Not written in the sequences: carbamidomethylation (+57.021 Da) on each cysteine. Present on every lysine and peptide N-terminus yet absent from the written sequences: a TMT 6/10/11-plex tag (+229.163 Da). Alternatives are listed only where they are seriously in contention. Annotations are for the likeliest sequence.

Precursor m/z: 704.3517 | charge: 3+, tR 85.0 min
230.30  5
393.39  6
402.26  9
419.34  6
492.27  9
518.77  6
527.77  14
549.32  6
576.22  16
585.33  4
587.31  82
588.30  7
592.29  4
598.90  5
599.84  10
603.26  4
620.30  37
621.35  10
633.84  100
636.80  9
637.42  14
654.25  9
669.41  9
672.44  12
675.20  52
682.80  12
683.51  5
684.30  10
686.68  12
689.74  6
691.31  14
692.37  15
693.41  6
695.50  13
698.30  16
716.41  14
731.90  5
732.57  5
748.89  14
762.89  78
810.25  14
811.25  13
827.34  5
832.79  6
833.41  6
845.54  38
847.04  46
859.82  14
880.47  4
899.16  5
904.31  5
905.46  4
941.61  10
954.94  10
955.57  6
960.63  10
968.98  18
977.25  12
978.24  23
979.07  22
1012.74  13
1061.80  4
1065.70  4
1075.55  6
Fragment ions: {"419.34": "y3", "587.31": "y5", "716.41": "y6", "845.54": "y7", "1075.55": "y9", "810.25": "y14^2", "859.82": "y15^2", "393.39": "b1", "492.27": "b2", "549.32": "b3", "620.30": "b4", "880.47": "b6", "518.77": "b7^2", "576.22": "b8^2", "633.84": "b9^2", "762.89": "b11^2", "847.04": "b13^2", "968.98": "b15^2", "402.26": "y3-NH3", "827.34": "y7-H2O", "588.30": "y5 M+1", "621.35": "b4 M+1"}
Top hit: YVGAPYRDDEEPAPFR
ID confidence: very strong
Modified residues: only the fixed ones; Molecular formula: C93[13C]4H140N23[15N]O29; Monoisotopic mass: 2110.0323 Da; Mass error: +0.5 ppm; Intensity explained: 55%; Bonds covered: 12 of 15; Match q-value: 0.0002; Protein match: Krr family protein (PAPYR_2613, A0ABQ8UUD5); Residues whose order the peaks leave open: P5-Y6, P12-A13, P14-F15

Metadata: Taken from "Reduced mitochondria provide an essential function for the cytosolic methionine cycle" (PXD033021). The sample comes from Paratrimastix pyriformis. The sample: material: cells; tmt channels: differential centrifugation subcellular fractions (LOPIT). Digested with trypsin. Fragmentation: CID; instrument: Orbitrap Fusion. Fragment m/z values are accurate only to about 0.5.